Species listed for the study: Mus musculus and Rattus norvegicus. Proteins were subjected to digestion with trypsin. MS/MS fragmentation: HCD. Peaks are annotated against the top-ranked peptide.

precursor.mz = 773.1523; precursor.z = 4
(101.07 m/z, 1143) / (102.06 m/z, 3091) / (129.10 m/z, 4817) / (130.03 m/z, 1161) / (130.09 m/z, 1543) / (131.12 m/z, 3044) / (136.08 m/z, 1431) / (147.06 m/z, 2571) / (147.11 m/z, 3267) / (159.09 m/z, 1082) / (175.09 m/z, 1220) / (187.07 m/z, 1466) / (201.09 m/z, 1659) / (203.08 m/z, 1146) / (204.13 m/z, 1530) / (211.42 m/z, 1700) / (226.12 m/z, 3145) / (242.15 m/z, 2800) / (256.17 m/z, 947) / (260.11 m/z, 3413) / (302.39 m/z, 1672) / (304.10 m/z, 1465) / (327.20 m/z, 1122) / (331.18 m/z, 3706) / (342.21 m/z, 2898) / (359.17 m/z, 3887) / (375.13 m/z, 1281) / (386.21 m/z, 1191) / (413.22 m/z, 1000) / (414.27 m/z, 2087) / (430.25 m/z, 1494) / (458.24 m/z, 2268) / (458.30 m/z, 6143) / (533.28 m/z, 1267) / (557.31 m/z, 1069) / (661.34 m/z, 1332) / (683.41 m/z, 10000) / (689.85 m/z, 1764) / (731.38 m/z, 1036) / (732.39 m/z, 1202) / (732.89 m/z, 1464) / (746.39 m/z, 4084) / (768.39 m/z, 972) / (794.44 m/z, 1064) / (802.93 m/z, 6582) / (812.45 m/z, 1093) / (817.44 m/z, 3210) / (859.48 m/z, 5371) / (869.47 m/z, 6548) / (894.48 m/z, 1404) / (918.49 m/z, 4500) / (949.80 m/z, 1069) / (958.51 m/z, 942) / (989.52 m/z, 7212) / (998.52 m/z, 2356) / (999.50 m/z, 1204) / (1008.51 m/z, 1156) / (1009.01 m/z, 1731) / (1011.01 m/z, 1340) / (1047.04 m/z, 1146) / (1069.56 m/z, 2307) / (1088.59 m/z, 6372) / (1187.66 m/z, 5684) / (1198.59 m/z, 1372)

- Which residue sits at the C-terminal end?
  Lysine (K).

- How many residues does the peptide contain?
  The peptide has 29 residues.

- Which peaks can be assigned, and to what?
  147.11 → y1 +K
458.30 → y4 +PTI
683.41 → y6 +PQ
342.21 → y6^2
812.45 → y7 +E
869.47 → y8 +G
998.52 → y9 +E
1069.56 → y10 +A
1198.59 → y11 +E
129.10 → b2^2 +KK
989.52 → b9
661.34 → b13^2
689.85 → b14^2 +G
746.39 → b15^2 +I
802.93 → b16^2 +L
859.48 → b17^2 +L
1011.01 → b19^2 +C(+71.04)E
130.09 → y1-NH3
794.44 → y7-H2O
187.07 → internal EG
201.09 → internal EA
226.12 → internal PQ
304.10 → internal C(+71.04)E
375.13 → internal C(+71.04)EA
101.07 → imm(Q)
102.06 → imm(E)
136.08 → imm(Y)

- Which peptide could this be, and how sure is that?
  KKPQSAVYSTGSSGILLC(+71.04)EAEGEPQPTIK
Estimated probability: 0.90
Not ruled out: none found

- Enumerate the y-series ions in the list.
  y1, y4, y6, y7, y8, y9, y10 and y11.

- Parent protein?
  Neural cell adhesion molecule L1-like protein (Chl1, P70232, Mus musculus), residues 335 to 363.